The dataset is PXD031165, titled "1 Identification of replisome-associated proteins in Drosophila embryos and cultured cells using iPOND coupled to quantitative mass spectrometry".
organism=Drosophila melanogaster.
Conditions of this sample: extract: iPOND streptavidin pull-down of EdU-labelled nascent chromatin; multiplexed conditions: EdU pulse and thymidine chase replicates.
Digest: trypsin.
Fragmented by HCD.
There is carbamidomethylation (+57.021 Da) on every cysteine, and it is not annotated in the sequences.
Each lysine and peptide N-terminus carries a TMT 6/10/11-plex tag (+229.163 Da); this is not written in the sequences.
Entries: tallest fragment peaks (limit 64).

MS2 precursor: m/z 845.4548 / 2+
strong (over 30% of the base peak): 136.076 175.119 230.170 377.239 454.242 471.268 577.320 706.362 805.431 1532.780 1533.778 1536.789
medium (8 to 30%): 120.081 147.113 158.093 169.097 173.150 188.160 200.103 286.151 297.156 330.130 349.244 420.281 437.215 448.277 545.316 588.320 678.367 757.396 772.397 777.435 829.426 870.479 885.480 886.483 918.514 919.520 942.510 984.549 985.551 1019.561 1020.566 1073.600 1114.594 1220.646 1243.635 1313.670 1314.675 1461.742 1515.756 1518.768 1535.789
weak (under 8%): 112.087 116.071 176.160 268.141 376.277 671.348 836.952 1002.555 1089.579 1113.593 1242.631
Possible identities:
1) FAEEVITAEPAQR, 0.99
Modified residues: only the fixed ones | Chemical formula: C72[13C]4H121N18[15N]O24 | Mass error: +0.8 ppm | Share of listed intensity explained: 60% | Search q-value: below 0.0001 | Residues whose order the peaks leave open: A8-E9, P10-Q12
Peak assignments:
m/z 471.268: y4
m/z 230.170: whole tag
m/z 175.119: y1
m/z 706.362: b4
m/z 805.431: b5
m/z 377.239: b1
m/z 577.320: b3
m/z 454.242: y4-NH3
m/z 349.244: a1
m/z 448.277: b2
m/z 286.151: y2-NH3
m/z 919.520: b6 iso1
m/z 918.514: b6
m/z 297.156: internal PAQ
m/z 120.081: imm F
m/z 984.549: y9
m/z 772.397: y7
m/z 678.367: a4
m/z 1313.670: y12
m/z 158.093: y1-NH3
m/z 777.435: a5
m/z 169.097: internal PA
m/z 200.103: internal AQ
m/z 420.281: a2
m/z 885.480: y8
m/z 330.130: internal AEE
m/z 1019.561: b7
m/z 1113.593: y10
m/z 1242.631: y11
m/z 671.348: y6
m/z 112.087: imm R-NH3